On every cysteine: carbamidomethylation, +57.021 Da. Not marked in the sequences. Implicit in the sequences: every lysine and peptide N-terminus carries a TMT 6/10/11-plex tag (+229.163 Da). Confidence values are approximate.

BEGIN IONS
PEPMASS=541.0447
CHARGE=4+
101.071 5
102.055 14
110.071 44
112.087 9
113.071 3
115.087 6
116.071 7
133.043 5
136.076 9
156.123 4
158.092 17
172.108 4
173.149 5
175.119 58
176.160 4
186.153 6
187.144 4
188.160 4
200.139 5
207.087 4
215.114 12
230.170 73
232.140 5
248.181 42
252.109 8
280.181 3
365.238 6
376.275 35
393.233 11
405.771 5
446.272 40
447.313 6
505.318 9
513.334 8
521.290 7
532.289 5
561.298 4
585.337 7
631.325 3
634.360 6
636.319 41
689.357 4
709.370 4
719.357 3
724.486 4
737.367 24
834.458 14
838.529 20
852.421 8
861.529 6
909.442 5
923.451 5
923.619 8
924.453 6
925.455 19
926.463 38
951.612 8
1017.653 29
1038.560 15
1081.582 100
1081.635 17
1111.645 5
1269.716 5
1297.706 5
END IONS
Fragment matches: y1 (376.275) | y2 (505.318) | y3 (634.360) | b2 (724.486) | b3 (838.529) | b3³⁺ (280.181) | b4 (951.612) | b5 (1111.645) | b7 (1297.706) | a4 (923.619) | a7 (1269.716) | imm(E) (102.055) | imm(H) (110.071) | imm(C(cam)) (133.043) | whole tag (230.170)
Sequence: KHNLCGETEEEK, probability 99%
Mods: only the fixed ones
Elemental formula: C83[13C]12H156N21[15N]3O30S
Calculated monoisotopic mass: 2160.1454 Da
Error: +2.0 ppm
Share of listed intensity explained: 27%
Bonds covered: 8 of 11
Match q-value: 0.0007
Observed mass: 2160.150 Da

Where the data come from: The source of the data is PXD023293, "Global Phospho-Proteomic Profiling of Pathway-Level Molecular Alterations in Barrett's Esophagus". Sample: Homo sapiens. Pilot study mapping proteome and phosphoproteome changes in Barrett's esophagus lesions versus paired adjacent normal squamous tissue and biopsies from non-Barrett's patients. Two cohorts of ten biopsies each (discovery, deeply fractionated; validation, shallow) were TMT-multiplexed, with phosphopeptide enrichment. Proteins were proteolysed with trypsin. Spectrometer: Q Exactive HF-X. Peaks come from MaxQuant's processed lists, in which most multiply charged fragments are given as 1+.